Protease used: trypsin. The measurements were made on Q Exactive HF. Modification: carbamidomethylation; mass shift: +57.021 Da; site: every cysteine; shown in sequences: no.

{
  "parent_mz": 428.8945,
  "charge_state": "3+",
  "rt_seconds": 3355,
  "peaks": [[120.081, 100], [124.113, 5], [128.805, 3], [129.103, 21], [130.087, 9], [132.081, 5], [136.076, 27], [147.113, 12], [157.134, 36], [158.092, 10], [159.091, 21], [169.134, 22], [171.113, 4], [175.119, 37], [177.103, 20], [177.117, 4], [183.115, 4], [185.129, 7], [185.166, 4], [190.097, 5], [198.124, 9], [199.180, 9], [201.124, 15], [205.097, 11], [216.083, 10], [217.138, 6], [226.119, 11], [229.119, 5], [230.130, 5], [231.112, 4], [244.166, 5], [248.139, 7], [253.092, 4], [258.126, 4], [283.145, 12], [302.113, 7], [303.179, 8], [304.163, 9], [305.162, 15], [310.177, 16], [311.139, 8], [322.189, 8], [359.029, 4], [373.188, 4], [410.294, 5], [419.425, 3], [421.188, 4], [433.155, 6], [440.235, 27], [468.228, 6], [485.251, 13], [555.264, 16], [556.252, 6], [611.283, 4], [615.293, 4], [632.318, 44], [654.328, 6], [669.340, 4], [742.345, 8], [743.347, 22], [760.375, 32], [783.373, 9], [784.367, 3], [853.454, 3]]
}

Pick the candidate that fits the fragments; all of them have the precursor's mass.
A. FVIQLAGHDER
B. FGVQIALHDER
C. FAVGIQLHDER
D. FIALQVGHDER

B, peptide FGVQIALHDER.

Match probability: 99%
Fragment ions: 120.081 (imm(F)), 158.092 (y_1-NH3), 175.119 (y_1), 177.103 (a_2), 205.097 (b_2), 304.163 (b_3), 322.189 (internal ALH), 556.252 (y_4), 669.340 (y_5), 853.454 (y_7)